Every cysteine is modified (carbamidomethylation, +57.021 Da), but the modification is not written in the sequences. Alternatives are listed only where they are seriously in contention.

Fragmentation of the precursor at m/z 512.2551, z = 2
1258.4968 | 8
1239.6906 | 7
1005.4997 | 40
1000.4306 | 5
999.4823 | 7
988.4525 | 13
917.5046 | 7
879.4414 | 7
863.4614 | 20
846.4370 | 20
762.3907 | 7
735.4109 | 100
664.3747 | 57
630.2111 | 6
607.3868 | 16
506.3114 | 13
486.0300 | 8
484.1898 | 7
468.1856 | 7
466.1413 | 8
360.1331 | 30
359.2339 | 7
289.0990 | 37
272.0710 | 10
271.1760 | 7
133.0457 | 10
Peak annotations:
735.41: y7+
664.37: y6+
289.10: b2+
360.13: b3+
863.46: y8+
846.44: y8-NH3+
506.31: y4+
272.07: b2-NH3+
271.18: y2-NH3+
359.23: y3+
Interpretation: CQAGTFALR, 0.99
Modified residues: only the fixed ones; Calculated monoisotopic mass: 1022.4967 Da; Backbone bonds with an ion: 5 of 8; Source protein: Laminin subunit alpha-1 (Lama1, P19137); Position in protein: 1139-1147; Organism: Mus musculus; Neutral mass: 1022.496 Da; Residues the ladder does not order: G4-T5, A7-R9

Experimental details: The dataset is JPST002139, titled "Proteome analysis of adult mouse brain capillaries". This sample is of Mus musculus origin. The study sets up a method to isolate brain capillaries from a single mouse brain for proteomic analysis of the blood-brain barrier. This deposit holds the adult mouse data: brain capillary fractions and whole brain lysates, later compared with neonatal capillary fractions. Sample conditions: time: adult. The protease here was trypsin. The peptides were measured on TripleTOF 5600.